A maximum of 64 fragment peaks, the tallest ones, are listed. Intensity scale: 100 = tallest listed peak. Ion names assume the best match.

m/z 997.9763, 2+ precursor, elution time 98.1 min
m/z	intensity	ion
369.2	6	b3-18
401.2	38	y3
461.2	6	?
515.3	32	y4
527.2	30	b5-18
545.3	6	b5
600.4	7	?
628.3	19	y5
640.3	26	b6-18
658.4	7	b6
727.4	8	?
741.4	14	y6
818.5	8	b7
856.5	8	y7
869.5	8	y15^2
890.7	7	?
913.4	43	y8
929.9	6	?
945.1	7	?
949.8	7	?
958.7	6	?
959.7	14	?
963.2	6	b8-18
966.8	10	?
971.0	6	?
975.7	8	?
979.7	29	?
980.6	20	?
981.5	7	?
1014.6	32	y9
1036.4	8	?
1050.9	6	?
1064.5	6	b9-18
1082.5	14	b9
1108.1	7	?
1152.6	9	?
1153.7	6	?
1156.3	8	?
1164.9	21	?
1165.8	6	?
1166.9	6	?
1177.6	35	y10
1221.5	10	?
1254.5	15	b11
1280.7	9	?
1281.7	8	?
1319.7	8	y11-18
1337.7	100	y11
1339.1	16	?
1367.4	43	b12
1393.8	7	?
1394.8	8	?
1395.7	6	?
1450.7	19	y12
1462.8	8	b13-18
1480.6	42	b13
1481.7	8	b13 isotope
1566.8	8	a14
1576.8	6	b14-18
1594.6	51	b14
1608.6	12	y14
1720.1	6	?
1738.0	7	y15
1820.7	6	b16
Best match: (+57.02)-ISEGTIC(+57.02)YTGDILNPER
Confidence: 75%
Other candidates: -
Neutral mass: 1993.938 Da

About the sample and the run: This one is from Staphylococcus aureus subsp. aureus str. Newman. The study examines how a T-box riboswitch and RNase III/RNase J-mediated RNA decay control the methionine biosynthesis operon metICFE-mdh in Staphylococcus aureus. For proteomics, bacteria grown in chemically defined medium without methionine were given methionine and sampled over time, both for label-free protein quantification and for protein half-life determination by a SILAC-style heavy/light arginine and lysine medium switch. The peptides come from proteins digested with trypsin. Precursor fragmentation: CID. Expect fragment mass errors of up to 0.5 m/z.